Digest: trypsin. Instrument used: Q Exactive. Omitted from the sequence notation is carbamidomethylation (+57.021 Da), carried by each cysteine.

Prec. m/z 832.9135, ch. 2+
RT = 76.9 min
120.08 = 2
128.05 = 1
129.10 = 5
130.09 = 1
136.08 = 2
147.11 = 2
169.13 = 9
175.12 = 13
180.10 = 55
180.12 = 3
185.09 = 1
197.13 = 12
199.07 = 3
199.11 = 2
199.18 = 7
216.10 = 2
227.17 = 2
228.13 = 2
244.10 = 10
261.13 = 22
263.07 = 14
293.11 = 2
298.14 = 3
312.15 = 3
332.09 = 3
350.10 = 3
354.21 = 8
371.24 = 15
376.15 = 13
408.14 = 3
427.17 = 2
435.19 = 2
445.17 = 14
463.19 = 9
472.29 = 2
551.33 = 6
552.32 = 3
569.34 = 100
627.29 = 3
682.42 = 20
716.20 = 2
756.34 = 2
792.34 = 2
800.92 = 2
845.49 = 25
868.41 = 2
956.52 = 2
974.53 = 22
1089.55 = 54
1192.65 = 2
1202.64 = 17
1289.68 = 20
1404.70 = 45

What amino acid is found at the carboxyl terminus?
That is arginine (R).

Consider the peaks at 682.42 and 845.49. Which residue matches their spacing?
The separation is 163.07, consistent with tyrosine (Y) at residue mass 163.06.

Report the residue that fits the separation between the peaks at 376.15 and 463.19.
Delta = 87.04; match: serine (S) (residue mass 87.03).

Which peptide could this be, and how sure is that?
LM(+15.99)DSIDEYIPTPVR
Confidence: almost certain, 99%

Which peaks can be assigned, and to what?
y5 (569.34), y9 (1089.55), y12 (1404.70), y7 (845.49), y8 (974.53), b2 (261.13), y6 (682.42), y11 (1289.68), y10 (1202.64), y3 (371.24), b4-H2O (445.17), int M(+15.99)D (263.07), y1 (175.12), b3 (376.15), b2-CH4SO (197.13), b4 (463.19), y3-NH3 (354.21), y5-H2O (551.33), int DEY (408.14), int M(+15.99)DS (350.10), y5-NH3 (552.32), b3-CH4SO (312.15), int M(+15.99)DS-H2O (332.09), parent-CH4SO^2+ (800.92), imm(Y) (136.08), b7-CH4SO (756.34), y8-H2O (956.52), y4 (472.29), int PT (199.11), int EY (293.11), a4 (435.19)

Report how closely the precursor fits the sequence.
The theoretical m/z is 832.9136, which gives an error of -0.2 ppm.

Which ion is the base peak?
Identity of m/z 569.34: y5 - the last 5 residues (PTPVR), charge 1+.

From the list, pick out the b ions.
b2, b3 and b4.

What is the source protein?
Elongation factor Tu (tufA, G9FI86), residues 202 to 215.